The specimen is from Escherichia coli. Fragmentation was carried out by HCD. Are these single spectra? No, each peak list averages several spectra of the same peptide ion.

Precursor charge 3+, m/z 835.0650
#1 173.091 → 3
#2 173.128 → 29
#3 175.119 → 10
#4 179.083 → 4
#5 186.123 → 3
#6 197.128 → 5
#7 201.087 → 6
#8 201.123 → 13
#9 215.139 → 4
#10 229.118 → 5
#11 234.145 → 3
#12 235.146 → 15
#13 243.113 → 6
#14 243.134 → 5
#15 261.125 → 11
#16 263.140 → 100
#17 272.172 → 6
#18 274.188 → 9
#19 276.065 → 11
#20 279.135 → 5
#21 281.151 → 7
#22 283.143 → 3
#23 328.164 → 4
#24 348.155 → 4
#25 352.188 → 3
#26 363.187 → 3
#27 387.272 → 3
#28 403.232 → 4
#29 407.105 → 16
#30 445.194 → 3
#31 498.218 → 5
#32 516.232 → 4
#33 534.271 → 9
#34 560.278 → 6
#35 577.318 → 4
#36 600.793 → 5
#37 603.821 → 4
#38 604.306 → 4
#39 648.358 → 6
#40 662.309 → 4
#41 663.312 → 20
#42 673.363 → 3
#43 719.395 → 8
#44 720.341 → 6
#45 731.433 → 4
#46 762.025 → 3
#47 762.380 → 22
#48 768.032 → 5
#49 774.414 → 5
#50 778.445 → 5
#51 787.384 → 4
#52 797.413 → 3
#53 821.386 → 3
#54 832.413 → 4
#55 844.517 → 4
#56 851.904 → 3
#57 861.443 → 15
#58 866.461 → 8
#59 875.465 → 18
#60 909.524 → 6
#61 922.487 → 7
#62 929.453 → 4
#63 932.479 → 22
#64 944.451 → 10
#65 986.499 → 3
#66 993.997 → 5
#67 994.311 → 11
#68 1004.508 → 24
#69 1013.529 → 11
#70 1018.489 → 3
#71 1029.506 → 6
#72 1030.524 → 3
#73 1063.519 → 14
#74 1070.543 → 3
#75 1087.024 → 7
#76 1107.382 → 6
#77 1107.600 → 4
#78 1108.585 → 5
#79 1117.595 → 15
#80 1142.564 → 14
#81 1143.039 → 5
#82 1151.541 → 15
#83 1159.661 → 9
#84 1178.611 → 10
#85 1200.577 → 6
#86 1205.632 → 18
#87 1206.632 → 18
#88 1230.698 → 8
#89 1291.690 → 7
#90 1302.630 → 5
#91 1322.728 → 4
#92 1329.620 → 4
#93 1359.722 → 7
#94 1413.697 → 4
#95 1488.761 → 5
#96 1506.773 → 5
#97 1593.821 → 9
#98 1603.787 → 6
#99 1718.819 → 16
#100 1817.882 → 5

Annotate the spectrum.
y1	175.119
y5	560.278
y6	673.363
y7	774.414
y8	861.443
y9	932.479
y10	1063.519
y11	1200.577
y11^2+	600.793
y12	1329.620
y14^2+	787.384
y15^2+	851.904
b2	201.123
b4	445.194
b5	516.232
y20-H2O^2+	1143.039
b5-H2O	498.218
a2	173.128

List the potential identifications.
TVEDAVK[+58.0055]EMLEHMASTLAQGER
Match confidence: 0.99

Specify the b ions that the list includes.
b2, b4 and b5.